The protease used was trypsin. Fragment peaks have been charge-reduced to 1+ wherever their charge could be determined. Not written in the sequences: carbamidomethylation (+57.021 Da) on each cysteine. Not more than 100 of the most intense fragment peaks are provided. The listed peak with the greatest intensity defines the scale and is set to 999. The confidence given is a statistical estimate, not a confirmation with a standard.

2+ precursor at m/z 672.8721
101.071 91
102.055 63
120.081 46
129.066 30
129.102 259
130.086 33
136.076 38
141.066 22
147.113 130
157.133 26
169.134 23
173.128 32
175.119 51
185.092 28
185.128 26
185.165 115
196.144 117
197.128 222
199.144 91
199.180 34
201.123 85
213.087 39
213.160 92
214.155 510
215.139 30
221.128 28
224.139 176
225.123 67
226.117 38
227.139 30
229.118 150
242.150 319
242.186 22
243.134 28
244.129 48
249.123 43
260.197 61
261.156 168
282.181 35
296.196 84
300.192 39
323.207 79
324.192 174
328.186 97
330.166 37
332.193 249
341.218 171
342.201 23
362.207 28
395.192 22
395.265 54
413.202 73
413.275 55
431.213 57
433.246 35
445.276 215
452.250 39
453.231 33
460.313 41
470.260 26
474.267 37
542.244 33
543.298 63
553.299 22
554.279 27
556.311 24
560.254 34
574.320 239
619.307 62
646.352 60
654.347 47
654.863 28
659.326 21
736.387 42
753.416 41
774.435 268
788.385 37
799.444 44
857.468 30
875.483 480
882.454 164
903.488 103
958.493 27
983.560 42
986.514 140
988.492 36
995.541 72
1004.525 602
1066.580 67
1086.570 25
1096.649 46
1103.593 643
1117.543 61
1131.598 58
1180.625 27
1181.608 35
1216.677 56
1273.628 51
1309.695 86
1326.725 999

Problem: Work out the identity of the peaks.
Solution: 147.11 y1, 261.16 y2, 332.19 y3, 445.28 y4, 574.32 y5, 774.44 y7, 875.48 y8, 1004.53 y9, 1103.59 y10, 1216.68 y11, 242.15 b2, 341.22 b3, 470.26 b4, 129.10 y1-H2O, 130.09 y1-NH3, 244.13 y2-NH3, 556.31 y5-H2O, 857.47 y8-H2O, 986.51 y9-H2O, 1086.57 y10-NH3, 543.30 y10-H2O++, 224.14 b2-H2O, 225.12 b2-NH3, 323.21 b3-H2O, 324.19 b3-NH3, 452.25 b4-H2O, 453.23 b4-NH3, 553.30 b5-H2O, 554.28 b5-NH3, 654.35 b6-H2O, 753.42 b7-H2O, 882.45 b8-H2O, 995.54 b9-H2O, 1066.58 b10-H2O, 1180.63 b11-H2O, 1181.61 b11-NH3, 101.07 a1, 214.16 a2, 157.13 IA-CO internal, 173.13 TV-CO internal, 185.13 IA internal, 185.17 LV-CO internal, 201.12 TV internal, 213.16 LV internal, 215.14 EI-CO internal, 229.12 VE internal, 243.13 EI internal, 330.17 VET internal, 342.20 LVE internal, 431.21 VETT internal, 102.06 immonium E

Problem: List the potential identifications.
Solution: QLVETTVEIANK (confidence 99%)

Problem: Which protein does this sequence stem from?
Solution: Splicing factor 3B subunit 1 (LOC104224074, A0A1U7WH24, Nicotiana sylvestris), residues 785 to 796 (shared; other genes: 1).

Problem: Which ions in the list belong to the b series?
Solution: b2, b3 and b4.

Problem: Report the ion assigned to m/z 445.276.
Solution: m/z 445.276 is y4: the last 4 residues (IANK), charge 1+.

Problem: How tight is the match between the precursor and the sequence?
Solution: Calculated m/z 672.8721 implies an error of 0.0 ppm.